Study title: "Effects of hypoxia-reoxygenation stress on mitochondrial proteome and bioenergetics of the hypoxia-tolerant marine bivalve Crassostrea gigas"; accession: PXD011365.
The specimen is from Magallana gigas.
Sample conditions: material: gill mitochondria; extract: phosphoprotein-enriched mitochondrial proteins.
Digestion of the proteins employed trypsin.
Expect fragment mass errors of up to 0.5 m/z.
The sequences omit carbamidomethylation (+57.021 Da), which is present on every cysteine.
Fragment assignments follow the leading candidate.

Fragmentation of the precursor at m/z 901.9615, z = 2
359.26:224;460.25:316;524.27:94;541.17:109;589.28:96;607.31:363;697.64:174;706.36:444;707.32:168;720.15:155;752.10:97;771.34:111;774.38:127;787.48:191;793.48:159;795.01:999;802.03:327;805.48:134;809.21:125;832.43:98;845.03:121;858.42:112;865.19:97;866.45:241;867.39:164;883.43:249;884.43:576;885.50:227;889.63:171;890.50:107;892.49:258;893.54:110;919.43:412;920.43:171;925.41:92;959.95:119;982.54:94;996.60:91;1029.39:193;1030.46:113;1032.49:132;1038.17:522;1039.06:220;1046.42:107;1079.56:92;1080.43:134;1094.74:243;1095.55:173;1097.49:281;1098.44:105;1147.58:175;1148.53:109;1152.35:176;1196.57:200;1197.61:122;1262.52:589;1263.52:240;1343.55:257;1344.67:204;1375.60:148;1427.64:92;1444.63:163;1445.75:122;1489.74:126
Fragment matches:
| m/z | ion |
|---|---|
| 1262.52 | y11 |
| 884.43 | b8 |
| 706.36 | y6 |
| 919.43 | y8 |
| 607.31 | y5 |
| 802.03 | y14 2+ |
| 460.25 | y4 |
| 1097.49 | b10 |
| 1343.55 | b12 |
| 866.45 | b8-H2O or y15 2+ |
| 1263.52 | y11 isotope |
| 885.50 | b8 isotope |
| 359.26 | y3 |
| 1344.67 | b12 isotope |
| 1196.57 | b11 |
| 1147.58 | y10 |
| 920.43 | y8 isotope |
| 707.32 | y6 isotope |
| 1444.63 | b13 |
| 1375.60 | y12 |
| 1080.43 | b10-NH3 |
| 805.48 | y7 |
| 1032.49 | y9 |
| 1489.74 | y13 |
| 1445.75 | b13 isotope |
| 1197.61 | b11 isotope |
| 771.34 | b7 |
| 541.17 | b5 |
| 1148.53 | y10 isotope |
| 1098.44 | b10 isotope |
| 589.28 | y5-H2O |
| 524.27 | b5-NH3 |
| 1427.64 | b13-NH3 |
| 1079.56 | b10-H2O |
ID: AEINLDDINVVFTPDK
Certainty: 0.99
Other contenders: n/a
Elemental formula: C80H127N19O28
Precursor error: -0.7 ppm
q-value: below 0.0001
Precursor neutral mass: 1801.908 Da